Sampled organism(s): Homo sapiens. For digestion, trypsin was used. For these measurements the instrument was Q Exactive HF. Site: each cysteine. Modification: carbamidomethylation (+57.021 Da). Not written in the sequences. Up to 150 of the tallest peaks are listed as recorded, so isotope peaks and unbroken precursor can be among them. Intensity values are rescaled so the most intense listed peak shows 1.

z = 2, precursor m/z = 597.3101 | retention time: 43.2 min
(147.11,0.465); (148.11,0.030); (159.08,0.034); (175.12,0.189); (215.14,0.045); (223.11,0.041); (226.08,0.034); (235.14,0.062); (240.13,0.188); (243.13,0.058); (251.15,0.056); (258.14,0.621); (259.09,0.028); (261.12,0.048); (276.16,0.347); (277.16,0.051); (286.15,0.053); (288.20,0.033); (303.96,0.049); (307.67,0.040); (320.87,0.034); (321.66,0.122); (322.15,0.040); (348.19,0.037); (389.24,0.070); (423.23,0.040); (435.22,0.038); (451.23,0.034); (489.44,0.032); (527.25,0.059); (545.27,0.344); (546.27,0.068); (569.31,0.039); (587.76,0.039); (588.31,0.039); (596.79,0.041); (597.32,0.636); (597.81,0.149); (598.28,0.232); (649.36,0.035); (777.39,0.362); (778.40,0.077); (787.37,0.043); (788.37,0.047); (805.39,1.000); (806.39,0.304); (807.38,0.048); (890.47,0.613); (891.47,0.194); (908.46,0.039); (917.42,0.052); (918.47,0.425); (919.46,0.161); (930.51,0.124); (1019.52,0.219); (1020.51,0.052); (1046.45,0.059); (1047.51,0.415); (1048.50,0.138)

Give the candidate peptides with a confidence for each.
ERASTPYIEK (secure)

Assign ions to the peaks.
805.39 -> b7, 258.14 -> y2-H2O, 890.47 -> y8-H2O, 147.11 -> y1, 918.47 -> b8, 1047.51 -> b9, 777.39 -> a7, 276.16 -> y2, 545.27 -> b5, 806.39 -> b7 13C, 1019.52 -> a9, 891.47 -> y8-H2O 13C, 321.66 -> b6++, 778.40 -> a7 13C, 389.24 -> y3, 546.27 -> b5 13C, 527.25 -> b5-H2O, 243.13 -> int(IE), 286.15 -> b2, 277.16 -> int(YI), 261.12 -> int(PY), 788.37 -> b7-NH3, 215.14 -> int(IE-CO), 787.37 -> b7-H2O, 588.31 -> parent-H2O++, 908.46 -> y8, 649.36 -> y5, 159.08 -> int(AS), 451.23 -> b8-NH3++, 148.11 -> y1 13C

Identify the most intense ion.
Ion: b7. m/z: 805.39. Corresponds to the first 7 residues (ERASTPY), charge 1+.

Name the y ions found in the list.
y1, y2, y3, y5 and y8.

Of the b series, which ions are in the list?
b2, b5, b6, b7, b8 and b9.